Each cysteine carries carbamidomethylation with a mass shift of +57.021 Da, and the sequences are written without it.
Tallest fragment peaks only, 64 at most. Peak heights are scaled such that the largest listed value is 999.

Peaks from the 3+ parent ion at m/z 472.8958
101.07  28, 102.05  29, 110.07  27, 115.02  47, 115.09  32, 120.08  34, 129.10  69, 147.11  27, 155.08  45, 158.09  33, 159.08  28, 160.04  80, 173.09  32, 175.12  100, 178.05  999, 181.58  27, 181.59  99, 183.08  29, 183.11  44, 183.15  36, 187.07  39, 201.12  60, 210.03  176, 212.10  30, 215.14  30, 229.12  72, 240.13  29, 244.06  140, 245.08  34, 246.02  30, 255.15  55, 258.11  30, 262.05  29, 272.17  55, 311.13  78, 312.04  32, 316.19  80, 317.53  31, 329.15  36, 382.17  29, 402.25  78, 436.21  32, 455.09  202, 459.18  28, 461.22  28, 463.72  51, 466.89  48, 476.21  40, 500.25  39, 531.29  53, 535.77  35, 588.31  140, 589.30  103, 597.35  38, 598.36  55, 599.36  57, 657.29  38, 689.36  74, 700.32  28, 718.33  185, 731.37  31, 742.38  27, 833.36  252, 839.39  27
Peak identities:
y1 175.12
y4 402.25
y5 531.29
y6 588.31
y7 689.36
b3 329.15
b7 657.29
y1-17 158.09
y8-18 742.38
y11-18^2+ 500.25
y12-18^2+ 535.77
b2-18 183.08
b3-18 311.13
b4-18 382.17
a1 102.05
a2 173.09
parent-18^3+ 466.89
imm(Q) 101.07
Proposed peptides:
#1 EAQAGEAATGEGGLR	0.99
Mods: none; Monoisotopic mass: 1415.6641 Da; Mass error: +1.0 ppm; Matched intensity: 20%; Bond coverage: 7 of 14; Taxon: Homo sapiens; Order not fixed by the main ion series: E1-Q3, A4-A7, G12-L14

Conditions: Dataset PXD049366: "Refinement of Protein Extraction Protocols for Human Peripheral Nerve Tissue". Sample: Homo sapiens. The sample: material: sural nerve tissue, fresh frozen; extract: RIPA buffer then 8 M urea, Bullet Blender; dose: 600 µg tissue. Protease for the digest: trypsin. Fragment spectra were generated by HCD and measured on Orbitrap Eclipse.